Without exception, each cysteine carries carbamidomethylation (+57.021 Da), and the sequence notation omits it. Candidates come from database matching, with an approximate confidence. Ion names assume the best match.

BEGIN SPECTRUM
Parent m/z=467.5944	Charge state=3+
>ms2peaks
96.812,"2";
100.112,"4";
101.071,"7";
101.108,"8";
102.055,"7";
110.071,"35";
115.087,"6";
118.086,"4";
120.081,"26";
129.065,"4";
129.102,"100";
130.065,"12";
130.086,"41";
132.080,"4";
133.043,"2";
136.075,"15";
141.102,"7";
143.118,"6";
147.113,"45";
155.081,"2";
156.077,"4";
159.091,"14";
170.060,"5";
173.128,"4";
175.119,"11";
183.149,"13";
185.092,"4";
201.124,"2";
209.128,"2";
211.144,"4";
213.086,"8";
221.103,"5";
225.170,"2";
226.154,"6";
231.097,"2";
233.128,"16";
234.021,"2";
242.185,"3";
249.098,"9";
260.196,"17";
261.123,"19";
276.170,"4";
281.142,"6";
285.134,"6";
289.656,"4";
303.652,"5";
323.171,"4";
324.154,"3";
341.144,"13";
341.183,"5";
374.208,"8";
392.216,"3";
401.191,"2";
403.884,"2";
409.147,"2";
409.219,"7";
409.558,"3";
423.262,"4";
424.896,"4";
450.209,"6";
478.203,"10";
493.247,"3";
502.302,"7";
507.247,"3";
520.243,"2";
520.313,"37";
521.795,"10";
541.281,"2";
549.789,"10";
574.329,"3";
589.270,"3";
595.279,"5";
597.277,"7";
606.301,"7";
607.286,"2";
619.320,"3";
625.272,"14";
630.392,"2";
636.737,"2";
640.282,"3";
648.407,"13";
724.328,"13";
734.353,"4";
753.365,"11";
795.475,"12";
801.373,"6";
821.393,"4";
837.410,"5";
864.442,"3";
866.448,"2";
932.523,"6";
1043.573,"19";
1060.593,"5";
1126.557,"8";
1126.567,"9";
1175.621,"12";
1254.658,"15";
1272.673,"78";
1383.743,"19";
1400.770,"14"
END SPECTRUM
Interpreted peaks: y1 +K = 147.113; y2 +L = 260.196; y3 +Y = 423.262; y4 +P = 520.313; y5 +K = 648.407; y6 +F = 795.475; y7 +H = 932.523; y8 +Q = 1060.593; y9 +D = 1175.621; y10 +P = 1272.673; y10 3+ = 424.896; b2 +KP = 226.154; b3 +D = 341.183; b5 +QH = 606.301; b5 2+ = 303.652; b6 +F = 753.365; b10 = 1254.658; y1-H2O = 129.102; y1-NH3 = 130.086; y2-H2O = 242.185; y4-H2O = 502.302; y8-NH3 = 1043.573; b2-NH3 = 209.128; b3-H2O = 323.171; b3-NH3 = 324.154; b5-NH3 = 589.270; b7-NH3 = 864.442; b10-NH3 2+ = 619.320; a1 = 101.108; precursor = 1400.770; internal PD-CO = 185.092; internal PD = 213.086; internal PY-CO = 233.128; internal PY = 261.123; internal FK = 276.170; internal HF = 285.134; internal PDQ = 341.144; internal PYL = 374.208; internal PDQH = 478.203; internal PDQHF = 625.272; imm Q = 101.071; imm H = 110.071; imm F = 120.081; imm Y = 136.075
Assignment: KPDQHFKPYLK (firm, 99%)
Chemical formula: C67H101N17O16; Calculated monoisotopic mass: 1399.7612 Da; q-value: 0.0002; Species: Homo sapiens; Neutral mass: 1399.761 Da

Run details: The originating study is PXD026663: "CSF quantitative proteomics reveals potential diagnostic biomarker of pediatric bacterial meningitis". Source organism: Homo sapiens. Digest: trypsin. For these measurements the instrument was Q Exactive. Note that fragments of known charge are reported as if singly charged.